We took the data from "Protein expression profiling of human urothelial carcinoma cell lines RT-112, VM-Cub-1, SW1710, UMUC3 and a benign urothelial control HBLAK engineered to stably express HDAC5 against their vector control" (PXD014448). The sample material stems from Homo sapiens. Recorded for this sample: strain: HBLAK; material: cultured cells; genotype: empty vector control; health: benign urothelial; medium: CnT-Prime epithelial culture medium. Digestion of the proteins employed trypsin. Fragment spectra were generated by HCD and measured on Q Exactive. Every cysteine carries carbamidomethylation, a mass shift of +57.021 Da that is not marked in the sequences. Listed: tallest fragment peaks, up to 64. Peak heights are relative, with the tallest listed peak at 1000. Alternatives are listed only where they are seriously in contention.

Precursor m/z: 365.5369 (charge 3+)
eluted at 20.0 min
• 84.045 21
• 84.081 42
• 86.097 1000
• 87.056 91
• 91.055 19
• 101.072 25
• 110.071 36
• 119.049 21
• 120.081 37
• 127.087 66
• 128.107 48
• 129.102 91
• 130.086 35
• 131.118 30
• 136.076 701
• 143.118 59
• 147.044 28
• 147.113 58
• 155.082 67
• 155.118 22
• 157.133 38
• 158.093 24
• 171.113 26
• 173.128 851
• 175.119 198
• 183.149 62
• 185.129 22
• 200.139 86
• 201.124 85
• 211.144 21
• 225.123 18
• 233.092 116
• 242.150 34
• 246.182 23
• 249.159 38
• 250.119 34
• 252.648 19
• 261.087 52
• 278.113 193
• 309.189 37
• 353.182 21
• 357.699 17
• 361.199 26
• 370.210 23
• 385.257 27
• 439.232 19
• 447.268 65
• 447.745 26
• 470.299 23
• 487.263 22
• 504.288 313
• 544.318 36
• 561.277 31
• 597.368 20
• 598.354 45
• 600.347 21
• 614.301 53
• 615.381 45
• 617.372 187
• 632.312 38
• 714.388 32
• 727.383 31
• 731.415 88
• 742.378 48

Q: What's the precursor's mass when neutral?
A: 1093.589 Da, the result of (m/z minus 1.00728) times 3.

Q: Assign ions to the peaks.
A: 84.081 -> imm K-NH3, 86.097 -> imm L/I, 87.056 -> imm N, 136.076 -> imm Y, 143.118 -> internal LG-CO, 158.093 -> y1-NH3, 171.113 -> internal LG, 173.128 -> a2, 175.119 -> y1, 201.124 -> b2, 250.119 -> internal YN-CO, 252.648 -> y5(2+), 278.113 -> internal YN, 309.189 -> y6(2+), 357.699 -> y7-NH3(2+), 439.232 -> y8-NH3(2+), 447.268 -> y4, 447.745 -> y8(2+), 487.263 -> y5-NH3, 504.288 -> y5, 600.347 -> y6-NH3, 617.372 -> y6, 714.388 -> y7-NH3, 731.415 -> y7

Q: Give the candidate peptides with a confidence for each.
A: SLYNLGGSKR - 0.99

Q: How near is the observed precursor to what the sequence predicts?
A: From the calculated m/z, 365.5366, an error of +0.8 ppm follows.

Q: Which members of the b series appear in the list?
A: b2.

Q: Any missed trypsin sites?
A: 1 missed: after K9.

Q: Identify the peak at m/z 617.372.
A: m/z 617.372 corresponds to y6, i.e. the last 6 residues (LGGSKR), charge 1+.